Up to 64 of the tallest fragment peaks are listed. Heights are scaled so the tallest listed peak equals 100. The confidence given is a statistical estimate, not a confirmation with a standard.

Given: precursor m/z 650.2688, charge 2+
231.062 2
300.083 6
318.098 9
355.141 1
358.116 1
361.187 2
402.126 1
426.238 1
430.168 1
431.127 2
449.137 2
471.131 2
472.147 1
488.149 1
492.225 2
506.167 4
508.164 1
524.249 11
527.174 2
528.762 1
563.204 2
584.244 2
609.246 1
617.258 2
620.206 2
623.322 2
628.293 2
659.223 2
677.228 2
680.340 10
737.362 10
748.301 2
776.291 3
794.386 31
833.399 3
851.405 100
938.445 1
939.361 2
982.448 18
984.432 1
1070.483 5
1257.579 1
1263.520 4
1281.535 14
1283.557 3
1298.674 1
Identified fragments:
ion	m/z
y3 +DAR	361.187
y4 +Y	524.249
y5 +V	623.322
y6 +G	680.340
y7 +G	737.362
y8 +G	794.386
y9 +G	851.405
y10 +M	982.448
b2 +DD	231.062
b3 +S	318.098
b4 +M	449.137
b5 +G	506.167
b7 +GG	620.206
b8 +G	677.228
b9 +V	776.291
b10 +Y	939.361
y9-H2O	833.399
y12-NH3^2	584.244
b3-H2O	300.083
b4-H2O	431.127
b5-H2O	488.149
b8-H2O	659.223
a9	748.301
Best match: DDSMGGGGVYDAR (confidence 99%)
Modified residues: none; Molecular formula: C51H78N16O22S; Calculated mass: 1298.5197 Da; Error: +2.6 ppm; Explained intensity: 81%; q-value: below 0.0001; Protein: Uncharacterized protein (AM588_10002598, W2HMV9); Position in protein: 73-85; Taxon: Phytophthora nicotianae; Residues the ladder does not order: D11-R13

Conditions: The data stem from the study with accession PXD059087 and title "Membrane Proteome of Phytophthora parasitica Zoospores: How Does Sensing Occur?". Organism: Phytophthora nicotianae. Sample conditions: material: zoospore flagella membrane fraction; time: zoospore stage; medium: V8 liquid medium, then 2% water agar for 7 days, zoospores released in water; extract: membrane-enriched (Mem-PER), SDS-PAGE gel band in-gel tryptic digest. Proteins were cut into peptides with trypsin. MS/MS acquired on timsTOF Pro.